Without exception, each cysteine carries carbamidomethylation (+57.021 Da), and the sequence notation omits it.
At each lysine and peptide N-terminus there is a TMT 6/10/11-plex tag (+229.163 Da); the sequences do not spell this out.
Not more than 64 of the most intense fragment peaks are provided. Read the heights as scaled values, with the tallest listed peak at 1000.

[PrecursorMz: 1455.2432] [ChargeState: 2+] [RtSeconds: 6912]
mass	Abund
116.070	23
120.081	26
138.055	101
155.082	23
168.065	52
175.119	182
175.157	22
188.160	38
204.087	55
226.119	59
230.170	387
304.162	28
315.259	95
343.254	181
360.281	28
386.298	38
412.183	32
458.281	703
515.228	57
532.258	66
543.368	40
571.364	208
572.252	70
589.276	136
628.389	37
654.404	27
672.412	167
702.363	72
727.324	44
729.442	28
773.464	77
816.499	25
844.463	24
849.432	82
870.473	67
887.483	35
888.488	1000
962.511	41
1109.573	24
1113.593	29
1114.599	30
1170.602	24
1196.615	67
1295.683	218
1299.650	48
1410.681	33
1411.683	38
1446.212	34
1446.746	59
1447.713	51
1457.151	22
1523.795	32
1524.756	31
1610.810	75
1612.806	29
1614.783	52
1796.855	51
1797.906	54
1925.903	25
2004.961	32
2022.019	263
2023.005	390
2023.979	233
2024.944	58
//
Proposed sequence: LDLTTDPQGESLDVSFLFLGPMER (confidence 0.99)
Modified residues: only the fixed ones | Calculated monoisotopic mass: 2908.4731 Da | Mass error: -0.4 ppm | Intensity explained: 77% | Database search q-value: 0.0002 | Organism: Canis lupus | Measured neutral mass: 2908.472 Da | Residues the ladder does not order: P7-Q8, P21-M22
What each peak is: 120.081 = imm. F, 155.082 = int. GP, 175.119 = y1, 226.119 = int. PQ, 230.170 = tag ion, 304.162 = y2, 315.259 = a1, 343.254 = b1, 412.183 = int. PQGE, 458.281 = b2, 515.228 = y4-NH3, 532.258 = y4, 543.368 = a3, 571.364 = b3, 572.252 = y5-NH3, 589.276 = y5, 654.404 = b4-H2O, 672.412 = b4, 702.363 = y6, 773.464 = b5, 849.432 = y7, 870.473 = b6-H2O, 888.488 = b6, 962.511 = y8, 1109.573 = y9, 1113.593 = b8, 1114.599 = b8 isotope, 1170.602 = b9, 1196.615 = y10, 1295.683 = y11, 1299.650 = b10, 1410.681 = y12, 1411.683 = y12 isotope, 1446.212 = p-H2O^2+, 1446.746 = p-NH3^2+, 1523.795 = y13, 1610.810 = y14, 1614.783 = b13, 1796.855 = y16, 2004.961 = y18-NH3, 2022.019 = y18

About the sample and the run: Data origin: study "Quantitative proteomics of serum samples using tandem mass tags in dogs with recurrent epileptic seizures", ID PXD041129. Origin (species): Canis lupus. Recorded for this sample: material: serum. The proteins had been digested by trypsin. The mass spectrometer was Q Exactive.